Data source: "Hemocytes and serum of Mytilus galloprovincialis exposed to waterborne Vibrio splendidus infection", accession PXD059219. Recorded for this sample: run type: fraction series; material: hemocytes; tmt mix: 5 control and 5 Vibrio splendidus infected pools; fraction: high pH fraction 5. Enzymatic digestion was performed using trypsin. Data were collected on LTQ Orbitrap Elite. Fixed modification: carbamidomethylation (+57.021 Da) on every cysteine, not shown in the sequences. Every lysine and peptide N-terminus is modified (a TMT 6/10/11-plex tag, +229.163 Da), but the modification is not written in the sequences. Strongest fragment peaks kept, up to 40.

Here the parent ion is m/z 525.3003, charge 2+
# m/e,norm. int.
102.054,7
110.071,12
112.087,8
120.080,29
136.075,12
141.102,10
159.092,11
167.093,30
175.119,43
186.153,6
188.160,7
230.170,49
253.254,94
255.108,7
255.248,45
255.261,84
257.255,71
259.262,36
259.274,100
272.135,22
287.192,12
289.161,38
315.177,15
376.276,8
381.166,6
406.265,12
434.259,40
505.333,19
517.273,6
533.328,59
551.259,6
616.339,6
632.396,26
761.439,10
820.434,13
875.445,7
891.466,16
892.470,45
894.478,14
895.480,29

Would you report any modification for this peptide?
None to report.

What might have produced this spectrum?
1. GFVVENR: confident, 99%

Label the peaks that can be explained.
175.119  y1
289.161  y2
517.273  y4
616.339  y5
287.192  b1
434.259  b2
533.328  b3
632.396  b4
761.439  b5
272.135  y2-NH3
406.265  a2
505.333  a3
102.054  immonium E
112.087  immonium R-NH3
120.080  immonium F
230.170  cleaved tag

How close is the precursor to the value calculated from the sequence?
theoretical_mz=525.3007; error=-0.7 ppm.

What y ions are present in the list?
y1, y2, y4 and y5.